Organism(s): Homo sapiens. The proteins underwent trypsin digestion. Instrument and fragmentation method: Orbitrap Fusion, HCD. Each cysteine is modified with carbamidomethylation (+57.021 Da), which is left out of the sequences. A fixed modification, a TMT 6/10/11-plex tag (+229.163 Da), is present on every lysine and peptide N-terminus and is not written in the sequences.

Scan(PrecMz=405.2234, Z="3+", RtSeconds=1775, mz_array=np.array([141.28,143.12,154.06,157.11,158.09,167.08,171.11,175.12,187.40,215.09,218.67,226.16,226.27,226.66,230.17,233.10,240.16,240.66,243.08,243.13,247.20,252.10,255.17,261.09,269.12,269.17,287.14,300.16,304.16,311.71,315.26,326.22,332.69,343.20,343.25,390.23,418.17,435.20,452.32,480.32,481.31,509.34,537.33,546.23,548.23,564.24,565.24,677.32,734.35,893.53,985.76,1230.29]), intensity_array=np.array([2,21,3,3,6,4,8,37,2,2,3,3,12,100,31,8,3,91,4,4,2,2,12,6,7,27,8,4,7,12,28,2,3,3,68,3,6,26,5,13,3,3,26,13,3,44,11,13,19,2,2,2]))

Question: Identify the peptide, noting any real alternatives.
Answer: LHGLEMER - 99%

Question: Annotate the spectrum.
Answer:
143.12 → int GL-28
157.11 → y1-18
158.09 → y1-17
171.11 → int GL
175.12 → y1
230.17 → intact tag
233.10 → int EM-28
240.66 → b2(2+)
243.08 → int EM-18
243.13 → int LE
261.09 → int EM
269.17 → b3(2+)
287.14 → y2-17
300.16 → int GLE
304.16 → y2
315.26 → a1
343.25 → b1
390.23 → b5(2+)
418.17 → y3-17
435.20 → y3
452.32 → a2
480.32 → b2
509.34 → a3
537.33 → b3
546.23 → y4-18
564.24 → y4
677.32 → y5
734.35 → y6

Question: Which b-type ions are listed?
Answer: b1, b2, b3 and b5.

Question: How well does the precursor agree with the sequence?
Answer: The calculated m/z is 405.2235, so the error is -0.3 ppm.